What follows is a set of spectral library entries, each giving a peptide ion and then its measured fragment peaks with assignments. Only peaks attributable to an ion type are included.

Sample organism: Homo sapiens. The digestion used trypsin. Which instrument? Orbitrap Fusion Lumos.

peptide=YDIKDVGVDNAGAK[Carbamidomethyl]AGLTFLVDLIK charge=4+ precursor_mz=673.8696
120.081 488 imm(F)
129.102 190 y1-H2O
136.076 369 imm(Y)
147.113 129 y1
230.077 127 DN internal
242.185 90 y2-H2O
251.102 180 a2
260.196 94 y2
279.098 242 b2
328.186 160 LVD internal
373.281 139 y3
385.219 84 AGAK[Carbamidomethyl] internal
400.220 93 KDVG internal
488.309 271 y4
503.248 146 b9^2
560.270 143 b10^2
587.376 636 y5
595.788 242 b11^2
635.303 88 b5
687.922 201 y12^2
700.461 854 y6
723.442 150 y13^2
734.372 249 b6
742.943 96 y14-H2O^2
751.951 999 y14^2
787.471 392 y15^2
787.970 430 y15^2 13C
791.394 647 b7
816.406 107 b16^2
844.490 240 y16^2
847.529 562 y7
872.950 100 b17^2
890.465 324 b8
893.493 216 y17-NH3^2
902.003 196 y17^2
902.505 257 y17^2 13C
914.468 212 b18-H2O^2
948.578 391 y8
988.496 108 b19-NH3^2
997.003 88 b19^2
1005.490 368 b9
1118.683 400 y10
1189.717 265 y11
Estimated confidence: strong